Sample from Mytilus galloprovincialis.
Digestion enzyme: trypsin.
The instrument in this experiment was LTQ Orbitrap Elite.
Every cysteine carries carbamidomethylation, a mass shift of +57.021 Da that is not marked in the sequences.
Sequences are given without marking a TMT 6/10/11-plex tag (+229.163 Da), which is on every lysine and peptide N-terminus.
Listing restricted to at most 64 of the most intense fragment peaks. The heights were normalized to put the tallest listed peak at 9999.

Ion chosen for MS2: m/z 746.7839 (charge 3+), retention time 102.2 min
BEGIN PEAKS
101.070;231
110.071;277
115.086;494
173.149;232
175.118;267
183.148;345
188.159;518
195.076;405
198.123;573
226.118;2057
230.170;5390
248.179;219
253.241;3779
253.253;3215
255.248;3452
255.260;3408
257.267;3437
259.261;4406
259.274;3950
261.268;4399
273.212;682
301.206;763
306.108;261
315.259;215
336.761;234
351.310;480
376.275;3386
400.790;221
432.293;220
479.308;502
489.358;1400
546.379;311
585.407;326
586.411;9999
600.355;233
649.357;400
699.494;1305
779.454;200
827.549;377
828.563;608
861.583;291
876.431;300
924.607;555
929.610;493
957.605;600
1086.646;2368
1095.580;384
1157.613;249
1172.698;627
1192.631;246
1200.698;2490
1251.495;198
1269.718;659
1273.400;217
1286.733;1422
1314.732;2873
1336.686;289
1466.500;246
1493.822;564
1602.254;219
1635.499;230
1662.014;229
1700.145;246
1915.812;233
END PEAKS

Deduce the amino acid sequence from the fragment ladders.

A precursor at m/z 746.7839 with charge 3+ means a neutral mass of 2237.330 Da.

The y ions, taken from the C-terminus, build up from water plus a proton (19.018):
y1 376.275: +357.257 = K(+229.16)
y2 489.358: +113.083 = L/I
y3 586.411: +97.053 = P
y4 699.494: +113.083 = L/I
y5 827.549: +128.055 = Q
y6 924.607: +97.058 = P
How far from the last y ion to MH+? 1313.73 = residues left unassigned

Start at 1.007 (a proton) and follow the b series from the N-terminus:
b(n) 828.563: +827.556 = residues left unassigned
b(n) 957.605: +129.042 = E
b(n) 1086.646: +129.041 = E
b(n) 1200.698: +114.052 = N
b(n) 1314.732: +114.034 = N

So far the sequence reads [827.556 Da]EENNPQLPLK, with masses in place of the unread parts. L is written for L/I.

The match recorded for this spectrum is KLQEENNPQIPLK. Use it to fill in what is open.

827.556 Da is [TMT6plex]-K[TMT6plex]LQ, whose residues add up to 827.563.
Its calculated mass is 2237.335 Da, and the precursor gives 2237.330.

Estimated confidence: confident, 99%
Fragment annotation:
y1: 376.275
y2: 489.358
y3: 586.411
y4: 699.494
y5: 827.549
y6: 924.607
b3: 828.563
b4: 957.605
b4²⁺: 479.308
b5: 1086.646
b6: 1200.698
b7: 1314.732
b7-NH3²⁺: 649.357
a4: 929.610
a6: 1172.698
a7: 1286.733
imm. Q: 101.070
cleaved tag: 230.170